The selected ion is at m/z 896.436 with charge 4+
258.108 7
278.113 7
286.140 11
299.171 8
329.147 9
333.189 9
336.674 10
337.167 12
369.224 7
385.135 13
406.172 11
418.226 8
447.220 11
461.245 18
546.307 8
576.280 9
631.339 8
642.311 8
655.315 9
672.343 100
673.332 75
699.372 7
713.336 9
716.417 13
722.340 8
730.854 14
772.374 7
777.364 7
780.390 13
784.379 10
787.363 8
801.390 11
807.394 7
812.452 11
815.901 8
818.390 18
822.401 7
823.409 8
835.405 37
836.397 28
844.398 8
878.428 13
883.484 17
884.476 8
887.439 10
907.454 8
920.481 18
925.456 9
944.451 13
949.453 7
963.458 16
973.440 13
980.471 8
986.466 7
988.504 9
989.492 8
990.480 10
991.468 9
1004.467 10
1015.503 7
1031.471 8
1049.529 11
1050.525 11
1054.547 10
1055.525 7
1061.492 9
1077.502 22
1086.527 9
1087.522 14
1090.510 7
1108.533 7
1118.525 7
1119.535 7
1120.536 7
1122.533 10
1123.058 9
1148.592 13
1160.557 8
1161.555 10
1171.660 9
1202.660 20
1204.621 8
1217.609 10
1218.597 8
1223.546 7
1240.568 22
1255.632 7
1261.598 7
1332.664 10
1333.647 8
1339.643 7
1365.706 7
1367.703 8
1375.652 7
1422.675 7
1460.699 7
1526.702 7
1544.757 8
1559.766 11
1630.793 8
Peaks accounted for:
286.140 internal-AVD
299.171 internal-QVA
329.147 internal-AQE
333.189 y3
336.674 y7(2+)
406.172 internal-YNQ
461.245 y5
655.315 y7-NH3
672.343 y7
699.372 b6
722.340 b13-NH3(2+)
730.854 b13(2+)
780.390 b14(2+)
807.394 b15-NH3(2+)
812.452 b7
815.901 b15(2+)
818.390 y8-NH3
835.405 y8
883.484 b8
944.451 b17(2+)
963.458 y9
1054.547 b10
1077.502 y10
1090.510 y30(3+)
1122.533 b21(2+)
1217.609 b11
1223.546 y11-NH3
1240.568 y11
1332.664 b12
1339.643 y12
1460.699 b13
1526.702 y28-NH3(2+)
1559.766 b14
1630.793 b15
Candidate sequences:
- LEAAEK[Carbamidomethyl]LAGNYDQVAQEAVDAVYNQYPNGATGR [very low]
- LEAAE[Carbamidomethyl]KLAGNYDQVAQEAVDAVYNQYPNGATGR [very low]
- LE[Carbamidomethyl]AAEKLAGNYDQVAQEAVDAVYNQYPNGATGR [very low]
- [Carbamidomethyl]-LEAAEKLAGNYDQVAQEAVDAVYNQYPNGATGR [very low]
The site of the modification is ambiguous.
Precursor neutral mass: 3581.715 Da

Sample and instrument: Recorded for this sample: organism: Synechococcus; treatment: cyanophage infection. Cleavage enzyme: trypsin. Spectra were recorded on Q Exactive using HCD fragmentation.